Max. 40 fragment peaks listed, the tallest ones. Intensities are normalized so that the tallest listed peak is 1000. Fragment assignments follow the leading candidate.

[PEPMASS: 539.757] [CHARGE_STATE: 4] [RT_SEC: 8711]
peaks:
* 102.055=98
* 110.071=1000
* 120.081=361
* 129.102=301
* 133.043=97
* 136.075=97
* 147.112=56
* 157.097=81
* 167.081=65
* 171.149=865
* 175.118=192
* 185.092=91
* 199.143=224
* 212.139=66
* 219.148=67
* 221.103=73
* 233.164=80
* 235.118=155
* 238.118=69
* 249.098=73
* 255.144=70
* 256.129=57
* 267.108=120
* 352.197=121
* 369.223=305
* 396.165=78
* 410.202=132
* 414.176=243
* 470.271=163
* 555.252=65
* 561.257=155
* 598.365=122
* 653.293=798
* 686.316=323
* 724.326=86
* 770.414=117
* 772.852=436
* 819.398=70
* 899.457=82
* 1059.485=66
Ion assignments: y1 175.118, y3 369.223, y4 470.271, y5 598.365, y7 770.414, y8 899.457, y9 1059.485, y13++ 724.326, y14++ 772.852, y15+++ 561.257, y17+++ 653.293, y18+++ 686.316, b2 199.143, y2-NH3 255.144, y3-NH3 352.197, a2 171.149, PS-CO internal 157.097, PS-H2O internal 167.081, PS internal 185.092, HP internal 235.118, PSA-H2O internal 238.118, EH-H2O internal 249.098, PSA internal 256.129, EH internal 267.108, FEH-H2O internal 396.165, FEH internal 414.176, imm(E) 102.055, imm(H) 110.071, imm(F) 120.081, imm(C(cam)) 133.043
First choice: VVFEHPSATEC[Carbamidomethyl]EGDKTPPR, high
Calculated monoisotopic mass: 2155.0004 Da | Explained intensity: 87% | Bond coverage: 12 of 18 | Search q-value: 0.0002 | Source protein: Major sperm protein (Bm3796, A0A4E9FNH6) | Organism: Brugia malayi

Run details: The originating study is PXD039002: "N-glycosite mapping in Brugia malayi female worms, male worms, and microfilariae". The sample was taken from Brugia malayi. Conditions of this sample: material: whole worms; time: adult male; treatment: PNGase F deglycosylation in 18O water; extract: total tryptic peptides (no enrichment). Digestion enzyme: trypsin. Mass spectrometer used: Q Exactive.